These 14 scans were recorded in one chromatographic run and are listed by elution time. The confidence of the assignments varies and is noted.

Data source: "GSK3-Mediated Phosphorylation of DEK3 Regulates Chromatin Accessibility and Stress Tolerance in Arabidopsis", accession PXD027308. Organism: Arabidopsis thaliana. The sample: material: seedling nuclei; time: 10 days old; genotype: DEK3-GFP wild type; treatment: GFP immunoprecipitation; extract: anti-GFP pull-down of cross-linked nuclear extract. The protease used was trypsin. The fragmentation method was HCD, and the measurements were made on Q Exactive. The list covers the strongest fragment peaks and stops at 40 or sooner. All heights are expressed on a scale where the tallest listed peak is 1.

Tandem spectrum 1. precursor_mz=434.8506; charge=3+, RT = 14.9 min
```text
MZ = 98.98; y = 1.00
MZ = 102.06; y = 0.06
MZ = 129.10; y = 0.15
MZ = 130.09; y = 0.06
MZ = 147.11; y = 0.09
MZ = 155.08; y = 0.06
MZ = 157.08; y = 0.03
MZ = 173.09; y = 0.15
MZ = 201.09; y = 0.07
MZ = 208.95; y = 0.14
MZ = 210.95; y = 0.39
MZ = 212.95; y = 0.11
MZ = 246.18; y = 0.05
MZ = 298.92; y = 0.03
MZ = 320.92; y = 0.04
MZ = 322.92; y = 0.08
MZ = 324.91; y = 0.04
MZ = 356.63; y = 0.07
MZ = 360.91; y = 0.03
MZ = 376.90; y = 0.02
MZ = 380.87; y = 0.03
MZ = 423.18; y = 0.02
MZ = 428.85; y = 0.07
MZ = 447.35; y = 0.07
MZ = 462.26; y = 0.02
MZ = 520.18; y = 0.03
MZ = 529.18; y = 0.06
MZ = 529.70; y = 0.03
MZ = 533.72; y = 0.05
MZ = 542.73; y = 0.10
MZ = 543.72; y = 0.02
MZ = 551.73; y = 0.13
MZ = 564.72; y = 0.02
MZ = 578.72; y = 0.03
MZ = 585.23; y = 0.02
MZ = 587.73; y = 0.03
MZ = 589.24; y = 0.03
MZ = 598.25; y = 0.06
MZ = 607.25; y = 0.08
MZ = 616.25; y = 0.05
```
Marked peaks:
y1: 147.11
y2: 246.18
y4: 462.26
y9^2+: 551.73
y10^2+: 616.25
b2: 201.09
b6^2+: 356.63
b9^2+: 529.18
b10^2+: 578.72
y1-H2O: 129.10
y1-NH3: 130.09
y9-H2O^2+: 542.73
y10-H2O^2+: 607.25
b9-H2O^2+: 520.18
a2: 173.09
parent-H2O^3+: 428.85
imm. E: 102.06
Assignment: AETEDKESEVK + a calcium ion in place of two protons (+37.947 Da) (site open)
Chance of being right: 90%

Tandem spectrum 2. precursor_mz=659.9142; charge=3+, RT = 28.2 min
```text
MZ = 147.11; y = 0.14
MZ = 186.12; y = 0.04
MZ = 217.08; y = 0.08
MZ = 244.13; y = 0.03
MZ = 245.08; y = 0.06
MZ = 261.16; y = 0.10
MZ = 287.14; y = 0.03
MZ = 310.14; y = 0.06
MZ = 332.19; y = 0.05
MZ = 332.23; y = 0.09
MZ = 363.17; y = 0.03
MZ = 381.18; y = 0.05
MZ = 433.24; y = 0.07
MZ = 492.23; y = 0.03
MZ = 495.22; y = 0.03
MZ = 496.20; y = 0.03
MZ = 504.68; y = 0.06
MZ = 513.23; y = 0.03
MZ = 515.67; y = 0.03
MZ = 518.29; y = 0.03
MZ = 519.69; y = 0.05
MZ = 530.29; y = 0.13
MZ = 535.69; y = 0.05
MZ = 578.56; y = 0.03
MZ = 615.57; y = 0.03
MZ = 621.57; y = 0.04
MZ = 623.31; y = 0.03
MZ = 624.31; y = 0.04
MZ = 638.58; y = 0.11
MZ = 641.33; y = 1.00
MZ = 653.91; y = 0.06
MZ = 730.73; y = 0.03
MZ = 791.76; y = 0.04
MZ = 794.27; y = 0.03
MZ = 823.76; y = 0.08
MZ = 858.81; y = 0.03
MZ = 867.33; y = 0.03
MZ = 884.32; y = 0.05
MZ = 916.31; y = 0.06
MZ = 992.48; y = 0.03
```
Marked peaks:
y1: 147.11
y3: 332.23
y5: 518.29
y16^2+: 867.33
y16^3+: 578.56
y17^3+: 621.57
b2: 245.08
b17^2+: 916.31
a2: 217.08
parent-CH4SO^3+: 638.58
parent-H2O^3+: 653.91
Assignment: DEGQAEATNM(+15.99)DEDADGKK plus a calcium ion in place of two protons (+37.947 Da), site not determined
Chance of being right: 40%

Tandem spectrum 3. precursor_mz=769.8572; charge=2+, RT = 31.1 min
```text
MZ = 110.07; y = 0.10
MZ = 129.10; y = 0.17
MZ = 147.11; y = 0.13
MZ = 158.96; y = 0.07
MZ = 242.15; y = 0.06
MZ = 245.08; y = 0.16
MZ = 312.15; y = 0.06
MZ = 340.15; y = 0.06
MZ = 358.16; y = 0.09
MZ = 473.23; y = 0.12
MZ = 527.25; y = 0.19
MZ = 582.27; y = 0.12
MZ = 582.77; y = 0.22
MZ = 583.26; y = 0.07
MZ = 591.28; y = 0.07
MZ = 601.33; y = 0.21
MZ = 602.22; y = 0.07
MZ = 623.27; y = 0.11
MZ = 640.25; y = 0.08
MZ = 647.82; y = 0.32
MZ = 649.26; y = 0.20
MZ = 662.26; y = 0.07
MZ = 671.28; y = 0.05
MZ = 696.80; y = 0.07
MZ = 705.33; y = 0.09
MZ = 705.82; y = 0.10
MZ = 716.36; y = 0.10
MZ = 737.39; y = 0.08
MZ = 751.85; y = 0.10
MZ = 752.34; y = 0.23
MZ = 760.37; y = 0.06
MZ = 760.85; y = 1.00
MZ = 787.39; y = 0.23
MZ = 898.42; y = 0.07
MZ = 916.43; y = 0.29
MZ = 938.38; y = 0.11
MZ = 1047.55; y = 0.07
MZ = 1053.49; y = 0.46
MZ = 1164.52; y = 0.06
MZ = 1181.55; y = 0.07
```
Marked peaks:
y1: 147.11
y5: 473.23
y6: 601.33
y7: 716.36
y8: 787.39
y9: 916.43
y10: 1053.49
y10^2+: 527.25
y11: 1181.55
y11^2+: 591.28
y12^2+: 647.82
y13^2+: 705.33
b2: 245.08
b3: 358.16
b5: 623.27
b8: 938.38
b13^2+: 696.80
y1-H2O: 129.10
y9-H2O: 898.42
y11-NH3: 1164.52
y11-H2O^2+: 582.27
y11-NH3^2+: 582.77
b3-H2O: 340.15
parent-H2O^2+: 760.85
internal-IQ: 242.15
imm. H: 110.07
Assignment: EDIQHEADKAN(-17.03)GTK
Chance of being right: 70%

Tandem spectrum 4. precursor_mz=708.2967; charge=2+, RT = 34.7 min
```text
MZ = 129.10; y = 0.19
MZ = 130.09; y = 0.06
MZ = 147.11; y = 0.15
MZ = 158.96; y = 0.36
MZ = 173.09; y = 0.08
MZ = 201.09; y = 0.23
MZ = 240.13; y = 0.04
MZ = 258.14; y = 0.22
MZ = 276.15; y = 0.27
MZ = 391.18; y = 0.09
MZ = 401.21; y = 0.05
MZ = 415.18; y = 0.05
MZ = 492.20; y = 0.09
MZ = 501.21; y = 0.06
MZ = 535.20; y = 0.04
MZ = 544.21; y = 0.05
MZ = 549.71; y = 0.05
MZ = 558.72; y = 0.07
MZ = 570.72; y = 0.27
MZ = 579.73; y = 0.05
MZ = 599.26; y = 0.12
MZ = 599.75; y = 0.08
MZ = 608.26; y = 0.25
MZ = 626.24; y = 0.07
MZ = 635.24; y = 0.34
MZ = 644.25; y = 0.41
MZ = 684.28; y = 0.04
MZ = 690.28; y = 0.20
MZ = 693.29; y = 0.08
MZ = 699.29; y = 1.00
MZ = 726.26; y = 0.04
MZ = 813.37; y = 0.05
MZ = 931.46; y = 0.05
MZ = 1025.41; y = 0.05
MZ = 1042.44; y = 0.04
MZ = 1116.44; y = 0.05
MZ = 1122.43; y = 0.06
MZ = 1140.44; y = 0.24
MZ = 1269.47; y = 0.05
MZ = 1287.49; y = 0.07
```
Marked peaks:
y1: 147.11
y2: 276.15
y3: 391.18
y8^2+: 501.21
y9: 1116.44
y9^2+: 558.72
y10^2+: 608.26
b2: 201.09
b4: 415.18
b9: 1025.41
b10: 1140.44
b10^2+: 570.72
b11: 1269.47
b11^2+: 635.24
y1-H2O: 129.10
y1-NH3: 130.09
y2-H2O: 258.14
y8-H2O^2+: 492.20
y9-H2O^2+: 549.71
y10-H2O^2+: 599.26
b10-H2O: 1122.43
b11-H2O^2+: 626.24
a2: 173.09
parent-H2O^2+: 699.29
Assignment: AEVDESKVEDEK and a calcium ion in place of two protons (+37.947 Da), position not fixed by the fragments
Chance of being right: 90%

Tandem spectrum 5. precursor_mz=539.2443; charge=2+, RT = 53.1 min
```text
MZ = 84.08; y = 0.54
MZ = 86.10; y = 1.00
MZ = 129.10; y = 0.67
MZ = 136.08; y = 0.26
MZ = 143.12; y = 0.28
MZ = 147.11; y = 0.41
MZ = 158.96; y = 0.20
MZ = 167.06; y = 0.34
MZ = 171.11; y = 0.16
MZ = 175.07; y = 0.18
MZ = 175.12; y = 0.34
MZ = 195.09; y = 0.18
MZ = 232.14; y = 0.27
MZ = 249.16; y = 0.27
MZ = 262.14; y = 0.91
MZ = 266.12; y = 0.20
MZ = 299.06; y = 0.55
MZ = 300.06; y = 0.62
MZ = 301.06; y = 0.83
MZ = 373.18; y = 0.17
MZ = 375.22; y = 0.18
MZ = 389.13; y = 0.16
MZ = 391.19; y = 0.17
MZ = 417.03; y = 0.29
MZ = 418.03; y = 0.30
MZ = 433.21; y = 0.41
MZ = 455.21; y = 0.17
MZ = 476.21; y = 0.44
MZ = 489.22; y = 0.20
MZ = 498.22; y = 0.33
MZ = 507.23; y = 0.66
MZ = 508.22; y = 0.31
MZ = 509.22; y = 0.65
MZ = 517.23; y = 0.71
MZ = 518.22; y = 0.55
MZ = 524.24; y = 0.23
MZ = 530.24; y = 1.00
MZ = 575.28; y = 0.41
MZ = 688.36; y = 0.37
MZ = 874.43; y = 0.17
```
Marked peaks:
y1: 175.12
y2: 232.14
y4: 476.21
y5: 575.28
y6: 688.36
y8: 874.43
b4: 389.13
a2: 175.07
parent-NH3^2+: 530.24
imm. L/I: 86.10
Assignment: DSGELVEDGR at M+1
Chance of being right: 90%

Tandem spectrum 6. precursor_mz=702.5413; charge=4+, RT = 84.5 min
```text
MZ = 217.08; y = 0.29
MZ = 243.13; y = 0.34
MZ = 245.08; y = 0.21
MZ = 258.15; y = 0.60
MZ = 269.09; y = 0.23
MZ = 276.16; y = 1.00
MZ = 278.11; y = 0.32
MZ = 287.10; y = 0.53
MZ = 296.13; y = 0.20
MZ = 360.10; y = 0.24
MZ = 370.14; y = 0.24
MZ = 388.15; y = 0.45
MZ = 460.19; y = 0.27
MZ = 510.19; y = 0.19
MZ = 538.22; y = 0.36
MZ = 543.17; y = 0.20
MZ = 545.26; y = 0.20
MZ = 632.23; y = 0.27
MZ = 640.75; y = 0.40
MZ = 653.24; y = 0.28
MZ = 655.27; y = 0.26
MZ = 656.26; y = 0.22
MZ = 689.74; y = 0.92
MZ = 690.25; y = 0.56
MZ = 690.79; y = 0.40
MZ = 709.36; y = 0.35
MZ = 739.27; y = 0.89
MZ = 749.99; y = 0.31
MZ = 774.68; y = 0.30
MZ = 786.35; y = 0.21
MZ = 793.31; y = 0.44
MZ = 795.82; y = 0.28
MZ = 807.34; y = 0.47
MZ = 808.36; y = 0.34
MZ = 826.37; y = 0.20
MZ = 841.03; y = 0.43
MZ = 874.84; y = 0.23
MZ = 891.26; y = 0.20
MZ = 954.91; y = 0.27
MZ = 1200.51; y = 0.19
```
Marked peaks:
y2: 276.16
y4: 538.22
y5: 653.24
y8^2+: 510.19
y10^2+: 632.23
y11^2+: 689.74
y12^2+: 739.27
y13^2+: 795.82
y19^3+: 749.99
y21^3+: 807.34
y22^3+: 841.03
b3: 287.10
b4: 388.15
y2-H2O: 258.15
y7-H3PO4: 793.31
y11-H3PO4^2+: 640.75
y17-H3PO4^2+: 954.91
b3-H2O: 269.09
b4-H2O: 370.14
b6-NH3: 543.17
b7-H2O: 655.27
b7-NH3: 656.26
b12-NH3: 1200.51
internal-DE-CO: 217.08
internal-DE: 245.08
internal-DED: 360.10
Assignment: DGNTGDIKEEGTLVDEDKGT(+79.97)DM(+15.99)DEK
Chance of being right: 98%

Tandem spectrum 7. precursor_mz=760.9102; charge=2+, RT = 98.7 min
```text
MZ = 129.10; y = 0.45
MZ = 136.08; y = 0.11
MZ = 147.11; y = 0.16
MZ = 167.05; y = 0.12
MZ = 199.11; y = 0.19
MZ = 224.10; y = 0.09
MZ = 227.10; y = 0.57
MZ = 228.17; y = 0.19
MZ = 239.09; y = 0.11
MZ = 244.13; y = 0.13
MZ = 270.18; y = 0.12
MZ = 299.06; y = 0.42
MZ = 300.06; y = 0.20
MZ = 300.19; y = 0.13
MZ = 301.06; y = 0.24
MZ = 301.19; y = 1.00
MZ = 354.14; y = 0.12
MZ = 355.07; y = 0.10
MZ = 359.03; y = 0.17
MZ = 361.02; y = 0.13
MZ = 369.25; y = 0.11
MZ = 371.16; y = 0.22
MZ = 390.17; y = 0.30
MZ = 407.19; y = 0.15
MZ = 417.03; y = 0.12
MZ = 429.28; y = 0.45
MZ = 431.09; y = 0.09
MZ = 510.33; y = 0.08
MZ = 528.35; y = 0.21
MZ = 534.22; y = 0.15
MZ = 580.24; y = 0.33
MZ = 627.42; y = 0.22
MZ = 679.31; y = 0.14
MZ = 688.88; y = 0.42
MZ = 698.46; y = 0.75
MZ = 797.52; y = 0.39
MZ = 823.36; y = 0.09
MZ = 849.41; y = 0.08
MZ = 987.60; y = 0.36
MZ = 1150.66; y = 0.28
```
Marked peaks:
y1: 147.11
y3: 301.19
y4: 429.28
y5: 528.35
y6: 627.42
y7: 698.46
y8: 797.52
y9: 987.60
y10: 1150.66
y12^2+: 688.88
b4: 371.16
b5: 534.22
b7: 823.36
y1-H2O: 129.10
b3-H2O: 224.10
internal-PE-CO: 199.11
internal-PE: 227.10
internal-VK: 228.17
internal-VAV: 270.18
internal-YW(+3.99): 354.14
internal-VAVV: 369.25
internal-PEY: 390.17
internal-PEYW(+3.99): 580.24
internal-PEYW(+3.99)V: 679.31
imm. Y: 136.08
Assignment: GSPEYW(+3.99)VAVVKPGK
Chance of being right: 90%

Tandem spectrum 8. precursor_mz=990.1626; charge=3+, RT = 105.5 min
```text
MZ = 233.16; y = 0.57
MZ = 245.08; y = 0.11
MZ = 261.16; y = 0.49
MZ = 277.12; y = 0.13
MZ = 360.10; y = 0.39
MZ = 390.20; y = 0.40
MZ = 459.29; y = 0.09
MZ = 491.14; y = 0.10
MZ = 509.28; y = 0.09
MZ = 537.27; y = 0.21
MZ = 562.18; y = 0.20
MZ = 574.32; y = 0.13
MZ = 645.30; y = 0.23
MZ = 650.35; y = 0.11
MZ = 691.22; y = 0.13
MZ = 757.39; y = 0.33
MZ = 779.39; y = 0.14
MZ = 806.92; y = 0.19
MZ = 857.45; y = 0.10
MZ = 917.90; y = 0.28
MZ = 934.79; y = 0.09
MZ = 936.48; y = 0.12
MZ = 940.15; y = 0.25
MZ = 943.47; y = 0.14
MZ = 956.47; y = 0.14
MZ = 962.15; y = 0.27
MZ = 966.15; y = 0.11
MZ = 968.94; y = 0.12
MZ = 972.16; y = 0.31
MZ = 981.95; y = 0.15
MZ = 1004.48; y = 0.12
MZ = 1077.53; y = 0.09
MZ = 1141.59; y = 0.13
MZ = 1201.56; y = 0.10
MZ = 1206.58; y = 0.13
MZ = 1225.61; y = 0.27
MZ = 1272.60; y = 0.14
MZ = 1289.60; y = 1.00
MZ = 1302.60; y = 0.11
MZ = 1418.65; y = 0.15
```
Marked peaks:
b2: 261.16
b3: 390.20
b4: 537.27
b5: 650.35
b6: 779.39
b9: 1141.59
b13^2+: 757.39
b14^2+: 806.92
b15^2+: 857.45
b17^2+: 943.47
a2: 233.16
a4: 509.28
Assignment: LFEFLEKPHVTGDVTGDTTVSEK(+162.05)EK
Chance of being right: 30%
Close rivals: LFEFLEKPHVTGDVTGDTTVSEKEK(+162.05) (5%)
Localization is not certain.

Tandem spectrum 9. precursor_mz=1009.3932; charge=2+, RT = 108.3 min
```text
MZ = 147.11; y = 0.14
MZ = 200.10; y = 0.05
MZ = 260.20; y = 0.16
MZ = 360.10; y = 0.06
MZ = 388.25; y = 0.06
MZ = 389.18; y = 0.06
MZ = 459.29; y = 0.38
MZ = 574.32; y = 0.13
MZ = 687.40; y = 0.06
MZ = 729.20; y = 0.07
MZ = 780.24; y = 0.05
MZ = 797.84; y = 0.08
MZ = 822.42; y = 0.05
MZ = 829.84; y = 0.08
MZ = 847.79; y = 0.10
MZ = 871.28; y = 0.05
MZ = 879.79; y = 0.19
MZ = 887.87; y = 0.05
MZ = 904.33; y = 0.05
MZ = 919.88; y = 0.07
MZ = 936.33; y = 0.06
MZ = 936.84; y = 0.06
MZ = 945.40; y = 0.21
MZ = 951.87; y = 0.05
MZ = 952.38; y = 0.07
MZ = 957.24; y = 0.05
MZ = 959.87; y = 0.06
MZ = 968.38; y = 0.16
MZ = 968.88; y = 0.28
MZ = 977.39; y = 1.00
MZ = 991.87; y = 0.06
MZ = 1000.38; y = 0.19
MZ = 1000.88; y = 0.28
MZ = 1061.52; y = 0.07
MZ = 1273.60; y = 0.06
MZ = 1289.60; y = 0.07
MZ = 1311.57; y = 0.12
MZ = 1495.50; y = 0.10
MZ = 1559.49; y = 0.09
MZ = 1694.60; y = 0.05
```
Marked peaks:
y1: 147.11
y2: 260.20
y3: 388.25
y4: 459.29
y5: 574.32
y6: 687.40
y9: 1061.52
y11: 1311.57
y14^2+: 829.84
y16^2+: 951.87
b3: 360.10
b8: 957.24
b13: 1559.49
y14-CH4SO^2+: 797.84
y16-CH4SO^2+: 919.88
b13-CH4SO: 1495.50
parent-CH4SO^2+: 977.39
parent-H2O^2+: 1000.38
parent-NH3^2+: 1000.88
y16^2+ M+1: 952.38
Assignment: DEDM(+15.99)AEPDNMEIDAQIK, carrying a potassium ion in place of a proton (+37.956 Da) at an undetermined site
Chance of being right: 90%

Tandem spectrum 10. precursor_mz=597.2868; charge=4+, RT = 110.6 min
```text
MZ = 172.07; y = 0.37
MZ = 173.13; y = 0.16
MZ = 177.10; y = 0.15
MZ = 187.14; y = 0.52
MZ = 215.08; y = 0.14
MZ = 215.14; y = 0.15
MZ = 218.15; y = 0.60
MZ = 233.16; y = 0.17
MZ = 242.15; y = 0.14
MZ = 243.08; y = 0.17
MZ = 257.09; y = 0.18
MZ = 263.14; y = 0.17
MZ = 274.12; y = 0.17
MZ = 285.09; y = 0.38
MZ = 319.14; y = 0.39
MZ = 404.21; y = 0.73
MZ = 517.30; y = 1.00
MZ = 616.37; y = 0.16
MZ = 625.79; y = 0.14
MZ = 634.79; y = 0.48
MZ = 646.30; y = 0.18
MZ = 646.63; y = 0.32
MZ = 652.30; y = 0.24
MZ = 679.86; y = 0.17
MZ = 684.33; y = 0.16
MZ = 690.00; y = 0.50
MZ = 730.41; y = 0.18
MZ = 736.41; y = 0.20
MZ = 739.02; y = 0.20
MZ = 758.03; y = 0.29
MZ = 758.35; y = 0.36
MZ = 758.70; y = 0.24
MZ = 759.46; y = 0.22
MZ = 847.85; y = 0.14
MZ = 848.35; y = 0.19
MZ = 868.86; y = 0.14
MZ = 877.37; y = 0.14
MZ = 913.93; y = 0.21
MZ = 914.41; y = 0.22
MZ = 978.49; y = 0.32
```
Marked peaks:
y2: 218.15
y4: 404.21
y5: 517.30
y6: 616.37
y7: 730.41
y17^2+: 913.93
y18^3+: 652.30
y19^3+: 690.00
y20^3+: 739.02
y21^3+: 758.03
b2: 172.07
b3: 319.14
b16-NH3^2+: 877.37
internal-IQ: 242.15
Assignment: NGFIQSLKDDPSQSTNVLGEAK, carrying a potassium ion in place of a proton (+37.956 Da) at an undetermined site
Chance of being right: 40%

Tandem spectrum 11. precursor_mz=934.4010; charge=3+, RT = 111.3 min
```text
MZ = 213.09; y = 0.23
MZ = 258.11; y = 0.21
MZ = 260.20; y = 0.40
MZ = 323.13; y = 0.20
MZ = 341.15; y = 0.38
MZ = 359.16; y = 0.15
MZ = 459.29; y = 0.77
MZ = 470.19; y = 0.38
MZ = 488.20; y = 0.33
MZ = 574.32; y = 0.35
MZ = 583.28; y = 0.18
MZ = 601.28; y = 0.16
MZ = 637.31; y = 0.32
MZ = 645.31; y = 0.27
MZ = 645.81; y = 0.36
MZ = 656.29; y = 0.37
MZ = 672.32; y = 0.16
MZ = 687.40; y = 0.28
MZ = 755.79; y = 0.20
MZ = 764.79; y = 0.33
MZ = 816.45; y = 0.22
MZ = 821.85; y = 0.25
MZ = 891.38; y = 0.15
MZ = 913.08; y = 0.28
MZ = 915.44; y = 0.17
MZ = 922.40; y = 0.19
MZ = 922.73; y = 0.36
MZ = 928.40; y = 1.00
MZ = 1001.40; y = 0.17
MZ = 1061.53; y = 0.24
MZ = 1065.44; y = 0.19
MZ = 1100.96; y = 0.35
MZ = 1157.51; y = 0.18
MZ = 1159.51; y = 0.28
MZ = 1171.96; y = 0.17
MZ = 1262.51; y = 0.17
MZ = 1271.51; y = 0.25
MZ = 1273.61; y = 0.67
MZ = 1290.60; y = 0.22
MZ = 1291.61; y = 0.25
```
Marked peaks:
y2: 260.20
y4: 459.29
y5: 574.32
y6: 687.40
y7: 816.45
y9: 1061.53
y11: 1273.61
y11^2+: 637.31
y14^2+: 821.85
y17^2+: 1001.40
y18^2+: 1065.44
y19^2+: 1100.96
y20^2+: 1157.51
y23^3+: 891.38
b3: 359.16
b4: 488.20
b5: 601.28
b6: 672.32
b8: 915.44
b10: 1159.51
b13^2+: 764.79
b20^2+: 1171.96
b22^2+: 1271.51
b2-H2O: 213.09
b3-H2O: 341.15
b4-H2O: 470.19
b5-H2O: 583.28
b13-H2O^2+: 755.79
b22-H2O^2+: 1262.51
parent-H2O^3+: 928.40
internal-QE: 258.11
Assignment: ETQELAKDEDMAEPDNMEIDAQIK with a potassium ion in place of a proton (+37.956 Da); the site is not settled
Chance of being right: 90%

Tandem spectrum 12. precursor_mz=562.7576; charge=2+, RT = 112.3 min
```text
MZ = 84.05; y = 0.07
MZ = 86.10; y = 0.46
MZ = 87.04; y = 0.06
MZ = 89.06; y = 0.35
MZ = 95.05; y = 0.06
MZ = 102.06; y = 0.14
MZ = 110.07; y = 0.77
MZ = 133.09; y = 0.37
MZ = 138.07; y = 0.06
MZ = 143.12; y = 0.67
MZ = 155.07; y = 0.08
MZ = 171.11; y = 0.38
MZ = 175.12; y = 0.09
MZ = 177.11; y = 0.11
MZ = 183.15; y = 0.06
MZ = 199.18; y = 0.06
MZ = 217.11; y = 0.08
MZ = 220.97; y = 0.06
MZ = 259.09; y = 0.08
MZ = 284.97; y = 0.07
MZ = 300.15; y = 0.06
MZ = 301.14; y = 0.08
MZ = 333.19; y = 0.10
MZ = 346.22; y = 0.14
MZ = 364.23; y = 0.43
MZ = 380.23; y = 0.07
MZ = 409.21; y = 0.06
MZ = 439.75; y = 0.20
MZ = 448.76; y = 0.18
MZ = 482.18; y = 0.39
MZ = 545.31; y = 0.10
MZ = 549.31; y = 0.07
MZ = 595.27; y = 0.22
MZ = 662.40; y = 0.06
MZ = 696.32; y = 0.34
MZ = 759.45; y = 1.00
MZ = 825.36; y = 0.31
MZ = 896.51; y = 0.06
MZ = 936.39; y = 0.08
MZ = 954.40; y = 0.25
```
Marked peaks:
y1: 175.12
y3: 333.19
y4: 482.18
y5: 595.27
y6: 696.32
y7: 825.36
y8: 954.40
b2: 171.11
b3: 300.15
y8-H2O: 936.39
a2: 143.12
internal-EE: 259.09
imm. E-H2O: 84.05
imm. L/I: 86.10
imm. E: 102.06
Assignment: GLEETIC[+45.9877]SAR
Chance of being right: 90%

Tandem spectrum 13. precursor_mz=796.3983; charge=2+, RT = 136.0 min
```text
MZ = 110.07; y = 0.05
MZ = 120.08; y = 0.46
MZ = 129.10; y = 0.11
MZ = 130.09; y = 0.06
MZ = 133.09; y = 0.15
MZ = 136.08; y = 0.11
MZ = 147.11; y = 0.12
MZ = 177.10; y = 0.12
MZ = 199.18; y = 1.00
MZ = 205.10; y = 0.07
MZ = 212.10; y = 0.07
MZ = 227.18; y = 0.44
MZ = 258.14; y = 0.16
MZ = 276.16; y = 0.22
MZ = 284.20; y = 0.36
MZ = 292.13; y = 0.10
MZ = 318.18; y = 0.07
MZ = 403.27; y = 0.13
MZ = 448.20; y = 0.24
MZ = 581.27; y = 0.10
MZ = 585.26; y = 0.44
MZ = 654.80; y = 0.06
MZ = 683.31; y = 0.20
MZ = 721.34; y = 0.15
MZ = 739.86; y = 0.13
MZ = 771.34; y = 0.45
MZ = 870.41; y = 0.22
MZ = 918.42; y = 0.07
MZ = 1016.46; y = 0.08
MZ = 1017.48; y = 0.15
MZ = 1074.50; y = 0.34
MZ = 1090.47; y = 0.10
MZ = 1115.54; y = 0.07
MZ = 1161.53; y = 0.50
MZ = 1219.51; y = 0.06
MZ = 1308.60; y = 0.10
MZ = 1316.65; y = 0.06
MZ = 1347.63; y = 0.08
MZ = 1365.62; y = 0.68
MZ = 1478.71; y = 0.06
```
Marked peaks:
y1: 147.11
y2: 276.16
y4: 448.20
y5: 585.26
y6: 771.34
y7: 870.41
y8: 1017.48
y9: 1074.50
y10: 1161.53
y10^2+: 581.27
y11: 1308.60
y11^2+: 654.80
y12: 1365.62
y12^2+: 683.31
y13: 1478.71
y13^2+: 739.86
b2: 227.18
b3: 284.20
y1-H2O: 129.10
y1-NH3: 130.09
y2-H2O: 258.14
a2: 199.18
internal-GF-CO: 177.10
internal-GF: 205.10
internal-GFS: 292.13
internal-LGF: 318.18
imm. H: 110.07
imm. F: 120.08
Assignment: ILGFSGFVWHGDEK
Chance of being right: 99%

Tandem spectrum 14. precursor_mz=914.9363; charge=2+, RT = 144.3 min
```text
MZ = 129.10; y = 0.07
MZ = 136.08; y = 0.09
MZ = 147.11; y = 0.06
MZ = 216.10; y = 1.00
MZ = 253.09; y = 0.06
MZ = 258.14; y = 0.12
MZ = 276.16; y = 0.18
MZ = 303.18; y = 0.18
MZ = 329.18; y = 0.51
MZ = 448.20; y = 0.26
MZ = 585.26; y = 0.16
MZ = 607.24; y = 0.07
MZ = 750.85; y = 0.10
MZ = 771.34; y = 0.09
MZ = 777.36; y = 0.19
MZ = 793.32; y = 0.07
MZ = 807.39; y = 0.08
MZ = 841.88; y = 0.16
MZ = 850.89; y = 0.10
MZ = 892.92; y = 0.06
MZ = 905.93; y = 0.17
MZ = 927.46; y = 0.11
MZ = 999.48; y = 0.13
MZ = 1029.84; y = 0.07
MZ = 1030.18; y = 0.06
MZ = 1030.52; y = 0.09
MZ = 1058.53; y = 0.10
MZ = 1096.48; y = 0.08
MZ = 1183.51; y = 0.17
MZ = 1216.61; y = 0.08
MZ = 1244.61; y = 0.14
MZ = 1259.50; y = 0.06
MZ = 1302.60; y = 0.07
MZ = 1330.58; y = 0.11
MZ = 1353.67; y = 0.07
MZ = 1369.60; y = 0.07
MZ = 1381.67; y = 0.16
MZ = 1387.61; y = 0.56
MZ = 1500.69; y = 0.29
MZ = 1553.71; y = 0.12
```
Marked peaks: nothing assigned
Assignment: no confident match